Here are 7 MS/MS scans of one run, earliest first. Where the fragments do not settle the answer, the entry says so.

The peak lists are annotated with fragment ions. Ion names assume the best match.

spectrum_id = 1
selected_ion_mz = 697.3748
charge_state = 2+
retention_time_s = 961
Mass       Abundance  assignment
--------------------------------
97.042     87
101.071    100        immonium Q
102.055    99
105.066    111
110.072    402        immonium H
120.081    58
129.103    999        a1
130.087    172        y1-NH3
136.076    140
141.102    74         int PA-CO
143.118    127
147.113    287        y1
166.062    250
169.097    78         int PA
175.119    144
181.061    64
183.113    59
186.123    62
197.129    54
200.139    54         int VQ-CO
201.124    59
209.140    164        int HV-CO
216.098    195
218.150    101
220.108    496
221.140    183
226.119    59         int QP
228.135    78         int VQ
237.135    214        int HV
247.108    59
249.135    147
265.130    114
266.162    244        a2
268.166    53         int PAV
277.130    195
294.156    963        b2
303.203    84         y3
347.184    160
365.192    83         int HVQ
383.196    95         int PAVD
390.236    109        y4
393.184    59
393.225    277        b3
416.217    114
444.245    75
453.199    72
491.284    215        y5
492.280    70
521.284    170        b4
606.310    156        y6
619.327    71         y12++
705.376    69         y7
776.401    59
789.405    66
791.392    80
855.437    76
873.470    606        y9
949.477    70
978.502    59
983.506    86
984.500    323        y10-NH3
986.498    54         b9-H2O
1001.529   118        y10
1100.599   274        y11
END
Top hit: [+57.0215]-VHVQPAVDTSGVK (prob. 0.70) or VH[+57.0215]VQPAVDTSGVK (prob. 0.15) or anything else (prob. 0.15)
These differ only in where the modification sits.

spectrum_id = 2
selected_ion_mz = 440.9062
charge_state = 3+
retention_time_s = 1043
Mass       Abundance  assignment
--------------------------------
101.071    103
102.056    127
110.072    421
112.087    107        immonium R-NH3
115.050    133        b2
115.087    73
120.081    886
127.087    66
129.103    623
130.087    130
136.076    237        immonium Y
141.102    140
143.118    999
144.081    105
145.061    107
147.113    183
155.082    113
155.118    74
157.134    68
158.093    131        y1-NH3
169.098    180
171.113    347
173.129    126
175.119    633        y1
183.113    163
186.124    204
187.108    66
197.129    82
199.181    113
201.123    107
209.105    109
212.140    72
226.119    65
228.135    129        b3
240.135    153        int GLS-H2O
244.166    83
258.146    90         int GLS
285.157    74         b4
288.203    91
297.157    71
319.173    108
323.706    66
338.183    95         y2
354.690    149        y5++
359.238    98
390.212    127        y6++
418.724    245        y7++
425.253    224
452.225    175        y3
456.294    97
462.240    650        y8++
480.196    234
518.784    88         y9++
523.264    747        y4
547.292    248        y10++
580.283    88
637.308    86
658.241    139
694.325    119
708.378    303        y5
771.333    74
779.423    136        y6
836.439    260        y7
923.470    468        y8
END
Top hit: GGLGLSGAK[+57.0215]ANYR (prob. 0.75) or anything else (prob. 0.25)

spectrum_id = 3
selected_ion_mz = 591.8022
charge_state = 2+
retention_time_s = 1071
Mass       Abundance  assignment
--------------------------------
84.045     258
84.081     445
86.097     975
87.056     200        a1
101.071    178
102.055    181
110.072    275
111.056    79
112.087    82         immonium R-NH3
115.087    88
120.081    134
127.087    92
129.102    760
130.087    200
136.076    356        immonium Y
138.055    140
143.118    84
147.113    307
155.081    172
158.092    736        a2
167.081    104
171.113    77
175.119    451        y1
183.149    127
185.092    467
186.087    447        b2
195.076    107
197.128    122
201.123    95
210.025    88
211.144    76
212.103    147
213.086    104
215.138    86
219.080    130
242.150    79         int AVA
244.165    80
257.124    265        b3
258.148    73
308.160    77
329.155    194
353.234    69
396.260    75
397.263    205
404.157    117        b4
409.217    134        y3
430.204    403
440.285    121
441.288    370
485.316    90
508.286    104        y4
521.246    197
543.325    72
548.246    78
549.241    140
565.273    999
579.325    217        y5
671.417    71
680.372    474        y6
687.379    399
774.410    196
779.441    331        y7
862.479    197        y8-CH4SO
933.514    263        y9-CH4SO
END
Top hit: [+57.0215]-GAAM[+15.9949]VTAVAYR (prob. 0.70) or anything else (prob. 0.30)

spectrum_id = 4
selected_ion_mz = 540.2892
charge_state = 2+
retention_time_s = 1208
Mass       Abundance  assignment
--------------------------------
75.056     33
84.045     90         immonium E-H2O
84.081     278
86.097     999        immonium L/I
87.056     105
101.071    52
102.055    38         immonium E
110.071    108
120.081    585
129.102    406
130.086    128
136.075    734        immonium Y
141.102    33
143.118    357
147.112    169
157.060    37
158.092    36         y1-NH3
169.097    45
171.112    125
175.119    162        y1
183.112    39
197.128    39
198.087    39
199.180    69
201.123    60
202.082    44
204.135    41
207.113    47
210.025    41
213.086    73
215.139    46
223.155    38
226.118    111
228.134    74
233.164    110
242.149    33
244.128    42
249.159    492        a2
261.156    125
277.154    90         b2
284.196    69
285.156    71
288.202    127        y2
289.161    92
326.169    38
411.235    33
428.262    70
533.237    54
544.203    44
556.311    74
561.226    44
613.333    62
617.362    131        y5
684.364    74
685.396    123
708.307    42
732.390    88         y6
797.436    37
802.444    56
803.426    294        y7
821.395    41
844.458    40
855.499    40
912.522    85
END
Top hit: YIAN[+0.9840]TVELR (prob. 0.55) or anything else (prob. 0.45)

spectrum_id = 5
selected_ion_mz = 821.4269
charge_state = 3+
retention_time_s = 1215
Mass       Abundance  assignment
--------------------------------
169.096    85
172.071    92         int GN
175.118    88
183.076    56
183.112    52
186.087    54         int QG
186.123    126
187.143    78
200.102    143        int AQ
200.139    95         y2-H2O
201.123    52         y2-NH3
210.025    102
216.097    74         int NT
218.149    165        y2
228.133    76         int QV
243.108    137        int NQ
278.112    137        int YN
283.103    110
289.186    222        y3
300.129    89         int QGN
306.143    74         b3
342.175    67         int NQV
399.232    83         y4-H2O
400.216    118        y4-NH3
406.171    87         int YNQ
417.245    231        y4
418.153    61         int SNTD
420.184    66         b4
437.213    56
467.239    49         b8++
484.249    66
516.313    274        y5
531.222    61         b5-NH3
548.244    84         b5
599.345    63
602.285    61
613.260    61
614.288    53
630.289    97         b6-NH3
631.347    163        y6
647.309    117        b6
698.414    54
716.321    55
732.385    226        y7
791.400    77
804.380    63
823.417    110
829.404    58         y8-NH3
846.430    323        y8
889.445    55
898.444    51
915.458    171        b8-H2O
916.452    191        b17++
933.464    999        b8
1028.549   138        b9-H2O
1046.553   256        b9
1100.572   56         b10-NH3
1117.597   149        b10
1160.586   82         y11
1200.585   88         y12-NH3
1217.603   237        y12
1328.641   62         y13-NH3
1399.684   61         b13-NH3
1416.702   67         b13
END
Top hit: AAYNQVK[+57.0215]TIAQGNLSNTDVQAAK (prob. 0.70) or anything else (prob. 0.30)

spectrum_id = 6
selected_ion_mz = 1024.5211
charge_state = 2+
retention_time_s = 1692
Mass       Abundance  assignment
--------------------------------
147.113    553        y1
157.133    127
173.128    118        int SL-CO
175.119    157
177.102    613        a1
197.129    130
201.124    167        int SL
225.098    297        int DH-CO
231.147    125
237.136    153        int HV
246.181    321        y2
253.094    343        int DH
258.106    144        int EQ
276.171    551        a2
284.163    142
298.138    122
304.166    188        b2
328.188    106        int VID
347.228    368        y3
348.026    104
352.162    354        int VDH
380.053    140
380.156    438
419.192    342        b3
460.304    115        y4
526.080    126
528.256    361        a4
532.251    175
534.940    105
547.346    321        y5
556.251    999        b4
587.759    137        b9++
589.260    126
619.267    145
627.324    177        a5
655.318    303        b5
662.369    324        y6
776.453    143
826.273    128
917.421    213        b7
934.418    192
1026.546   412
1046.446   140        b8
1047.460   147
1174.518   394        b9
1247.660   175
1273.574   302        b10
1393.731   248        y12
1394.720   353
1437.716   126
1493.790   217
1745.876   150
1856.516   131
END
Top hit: [+57.0215]-FVDHVFDEQVIDSLTVK (prob. 0.65) or anything else (prob. 0.35)

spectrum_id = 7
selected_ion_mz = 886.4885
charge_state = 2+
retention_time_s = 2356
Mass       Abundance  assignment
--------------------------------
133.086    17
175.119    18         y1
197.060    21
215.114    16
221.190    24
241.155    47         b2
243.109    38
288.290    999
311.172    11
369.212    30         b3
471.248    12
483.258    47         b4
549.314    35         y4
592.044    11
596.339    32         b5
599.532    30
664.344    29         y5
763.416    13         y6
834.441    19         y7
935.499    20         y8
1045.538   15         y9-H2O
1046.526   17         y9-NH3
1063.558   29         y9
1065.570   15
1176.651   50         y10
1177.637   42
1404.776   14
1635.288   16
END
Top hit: [+27.9949]-LVQNIIQTAVDQFVR (prob. 0.90)
Precursor error: -0.2 ppm; Share of listed intensity explained: 24%; Backbone bonds with an ion: 11 of 14; Order taken from the database: L1-V2, Q12-V14

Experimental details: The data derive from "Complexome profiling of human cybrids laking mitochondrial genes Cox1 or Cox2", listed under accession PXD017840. organism=Homo sapiens. Complexome profiling asks how mitochondrial respiratory chain complexes and supercomplexes depend on each other structurally. The sample: run type: fraction series; strain: 143B osteosarcoma-derived cybrid; genotype: lacking mitochondrial MT-CO1 (Cox1); extract: blue-native gel slice, in-gel tryptic digest; fraction: 31. Enzyme: trypsin. Spectra were recorded on Q Exactive using HCD fragmentation.